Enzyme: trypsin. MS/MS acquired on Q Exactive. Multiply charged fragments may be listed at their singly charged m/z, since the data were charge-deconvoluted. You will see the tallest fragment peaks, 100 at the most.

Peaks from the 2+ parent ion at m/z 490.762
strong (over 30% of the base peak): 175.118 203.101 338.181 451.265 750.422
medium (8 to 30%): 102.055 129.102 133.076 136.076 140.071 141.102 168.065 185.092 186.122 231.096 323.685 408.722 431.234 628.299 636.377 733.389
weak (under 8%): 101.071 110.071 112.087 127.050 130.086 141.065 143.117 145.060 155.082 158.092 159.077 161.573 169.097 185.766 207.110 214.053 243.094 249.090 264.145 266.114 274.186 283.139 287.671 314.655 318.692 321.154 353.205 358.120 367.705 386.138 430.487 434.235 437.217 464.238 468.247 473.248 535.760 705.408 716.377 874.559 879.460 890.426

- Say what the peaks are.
  y5 = 750.42, a2 = 203.10, y2 = 338.18, y3 = 451.27, y1 = 175.12, b2 = 231.10, y4 = 636.38, imm(Y) = 136.08, y6-H2O^2 = 431.23, imm(E) = 102.06, y5-NH3 = 733.39, y1-NH3 = 158.09, y6 = 879.46, y4^2 = 318.69, y2-NH3 = 321.15, y3-NH3 = 434.24, imm(R-NH3) = 112.09

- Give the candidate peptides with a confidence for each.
  TENK[Carbamidomethyl]IYR [probable, 90%]

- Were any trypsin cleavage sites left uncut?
  None were missed.

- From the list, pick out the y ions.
  y1, y2, y3, y4, y5 and y6.